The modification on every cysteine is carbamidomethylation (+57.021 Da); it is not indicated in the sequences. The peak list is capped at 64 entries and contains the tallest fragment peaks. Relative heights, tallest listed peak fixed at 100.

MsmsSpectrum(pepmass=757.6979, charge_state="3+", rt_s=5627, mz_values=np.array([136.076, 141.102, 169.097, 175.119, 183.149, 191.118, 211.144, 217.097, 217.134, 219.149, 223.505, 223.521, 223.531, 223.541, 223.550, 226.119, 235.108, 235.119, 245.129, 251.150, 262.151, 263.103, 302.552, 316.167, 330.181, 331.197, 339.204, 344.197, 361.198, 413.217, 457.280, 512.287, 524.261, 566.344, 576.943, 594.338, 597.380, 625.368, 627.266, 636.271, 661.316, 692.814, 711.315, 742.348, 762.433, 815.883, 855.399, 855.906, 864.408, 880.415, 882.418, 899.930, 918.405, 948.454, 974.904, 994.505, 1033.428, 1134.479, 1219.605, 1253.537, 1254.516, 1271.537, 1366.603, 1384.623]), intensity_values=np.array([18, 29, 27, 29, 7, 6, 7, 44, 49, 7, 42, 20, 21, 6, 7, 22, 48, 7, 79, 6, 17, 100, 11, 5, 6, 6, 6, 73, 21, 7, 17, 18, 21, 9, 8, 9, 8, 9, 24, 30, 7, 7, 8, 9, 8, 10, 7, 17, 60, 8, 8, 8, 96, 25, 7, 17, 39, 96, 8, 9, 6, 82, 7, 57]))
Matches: {"FDLPAPFVLHTDCPHYWR": "99%"}
Modified residues: only the fixed ones
Calculated mass: 2270.0731 Da
Error: -0.6 ppm
Backbone bonds with an ion: 15 of 17
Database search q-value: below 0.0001
Organism: Cajanus cajan
Precursor neutral mass: 2270.072 Da
Order taken from the database: F1-D2, C13-P14
Peak assignments: Imm-Y = 136.076, PA-28 internal = 141.102, PA internal = 169.097, y1 = 175.119, LP-28 internal = 183.149, LP internal = 211.144, PF-28 internal = 217.134, a2 = 235.108, PH internal = 235.119, PF internal = 245.129, LH internal = 251.150, b2 = 263.103, APF internal = 316.167, PFV internal = 344.197, y2 = 361.198, PAPF internal = 413.217, PFVL internal = 457.280, PAPFV internal = 512.287, y3 = 524.261, PFVLH internal = 594.338, PAPFVL internal = 625.368, y9-18^2 = 627.266, y9^2 = 636.271, y4 = 661.316, y10^2 = 692.814, y11^2 = 742.348, y12^2 = 815.883, y13-18^2 = 855.399, y13^2 = 864.408, y14^2 = 899.930, y6 = 918.405, y15^2 = 948.454, y7 = 1033.428, y8 = 1134.479, y9-18 = 1253.537, y9-17 = 1254.516, y9 = 1271.537, y10-18 = 1366.603, y10 = 1384.623

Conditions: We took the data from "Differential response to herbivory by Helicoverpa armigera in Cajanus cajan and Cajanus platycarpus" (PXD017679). Sample from Cajanus cajan. The sample: material: leaf. Enzyme used for proteolysis: trypsin. Instrument for these spectra: Q Exactive HF.